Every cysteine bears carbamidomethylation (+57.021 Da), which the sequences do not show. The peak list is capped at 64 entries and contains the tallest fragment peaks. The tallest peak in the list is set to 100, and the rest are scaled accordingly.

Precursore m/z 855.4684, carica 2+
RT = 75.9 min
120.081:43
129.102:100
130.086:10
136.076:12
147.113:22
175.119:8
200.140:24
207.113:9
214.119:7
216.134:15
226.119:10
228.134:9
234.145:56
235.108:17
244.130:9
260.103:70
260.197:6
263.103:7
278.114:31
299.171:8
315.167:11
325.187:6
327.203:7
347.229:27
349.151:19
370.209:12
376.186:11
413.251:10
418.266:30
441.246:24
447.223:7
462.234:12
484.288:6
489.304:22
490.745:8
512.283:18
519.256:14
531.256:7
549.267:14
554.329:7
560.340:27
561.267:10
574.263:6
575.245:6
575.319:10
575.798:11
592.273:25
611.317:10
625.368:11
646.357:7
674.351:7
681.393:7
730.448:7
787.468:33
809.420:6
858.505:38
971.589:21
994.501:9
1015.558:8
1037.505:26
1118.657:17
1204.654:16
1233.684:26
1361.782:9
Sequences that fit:
  [+43.0058]-SFAKDFLAGGIAAAISK [99%]
Modifications: carbamylation on the N-terminus
Elemental formula: C78H124N20O23
Monoisotopic mass: 1708.9148 Da
Precursor mass error: +4.3 ppm
Cleavages seen: 15 of 16
From protein: ADP/ATP translocase 3 (SLC25A6, P12236)
Protein positions: 7-23
Neutral mass: 1708.922 Da
Order taken from the database: S1-F2
Ions assigned:
ion	m/z
imm(F)	120.081
y1-18	129.102
y1-17	130.086
y1	147.113
internal AK	200.140
internal AAA	214.119
y2-18	216.134
internal GGI	228.134
y2	234.145
internal DF-28	235.108
internal KD	244.130
b2-18	260.103
internal DF	263.103
b2	278.114
internal LAGG	299.171
internal AKD	315.167
internal IAAA	327.203
y3	347.229
b3	349.151
internal DFL	376.186
y4	418.266
internal DFLA	447.223
b8^2	462.234
y5	489.304
b9^2	490.745
b10^2	519.256
y6	560.340
b5-18	574.263
b5-17	575.245
b11^2	575.798
b5	592.273
b12^2	611.317
y14^2	681.393
y8	730.448
y9	787.468
y10	858.505
y11	971.589
b10	1037.505
y12	1118.657
y13	1233.684
y14	1361.782

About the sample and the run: Species: Homo sapiens. Experimental condition: clinical group: histologically normal; time: adult; material: natural killer cells; extract: basic reversed-phase peptide fractionation; method: basic reversed-phase fractionation, LTQ Orbitrap Elite; fraction: 07. Spectra were acquired by HCD fragmentation.